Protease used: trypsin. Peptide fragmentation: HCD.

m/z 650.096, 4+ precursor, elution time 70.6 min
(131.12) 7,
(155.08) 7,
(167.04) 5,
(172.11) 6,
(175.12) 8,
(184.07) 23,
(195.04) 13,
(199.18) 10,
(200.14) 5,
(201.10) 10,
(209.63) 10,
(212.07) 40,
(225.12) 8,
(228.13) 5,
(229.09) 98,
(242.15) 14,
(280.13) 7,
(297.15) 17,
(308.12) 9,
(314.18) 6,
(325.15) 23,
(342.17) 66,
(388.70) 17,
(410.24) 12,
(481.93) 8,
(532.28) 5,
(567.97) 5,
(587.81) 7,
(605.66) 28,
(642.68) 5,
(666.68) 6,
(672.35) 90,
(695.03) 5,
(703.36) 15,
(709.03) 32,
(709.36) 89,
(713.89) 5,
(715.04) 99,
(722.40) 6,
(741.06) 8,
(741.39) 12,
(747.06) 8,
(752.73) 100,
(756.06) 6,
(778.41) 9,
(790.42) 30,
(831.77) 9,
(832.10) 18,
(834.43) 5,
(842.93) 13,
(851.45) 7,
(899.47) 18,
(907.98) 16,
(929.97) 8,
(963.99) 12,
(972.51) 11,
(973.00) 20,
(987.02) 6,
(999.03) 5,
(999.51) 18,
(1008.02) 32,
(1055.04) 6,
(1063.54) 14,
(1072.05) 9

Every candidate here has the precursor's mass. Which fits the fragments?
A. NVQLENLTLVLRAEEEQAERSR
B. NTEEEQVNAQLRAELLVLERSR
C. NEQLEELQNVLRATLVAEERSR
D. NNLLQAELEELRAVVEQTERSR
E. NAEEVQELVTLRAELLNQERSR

Answer: D, NNLLQAELEELRAVVEQTERSR. b and y ion matches: 6 for A, 2 for B, 2 for C, 19 for D and 2 for E.

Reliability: almost certain, 99%
Interpreted peaks: 175.12 is y1, 200.14 is internal NL-CO, 201.10 is a2, 209.63 is y3++, 212.07 is b2-NH3, 228.13 is internal NL, 229.09 is b2, 242.15 is internal LQ, 314.18 is a3, 325.15 is b3-NH3, 342.17 is b3, 388.70 is y6++, 481.93 is y12+++, 567.97 is y14+++, 587.81 is y10++, 605.66 is y15+++, 672.35 is y17+++, 713.89 is y12-NH3++, 715.04 is y18+++, 722.40 is y12++, 752.73 is y19+++, 778.41 is y13-NH3++, 790.42 is y20+++, 842.93 is y14-NH3++, 851.45 is y14++, 899.47 is y15-NH3++, 907.98 is y15++, 963.99 is y16-NH3++, 972.51 is y16++, 973.00 is y16++ M+1, 999.51 is y17-NH3++, 1008.02 is y17++, 1063.54 is y18-NH3++, 1072.05 is y18++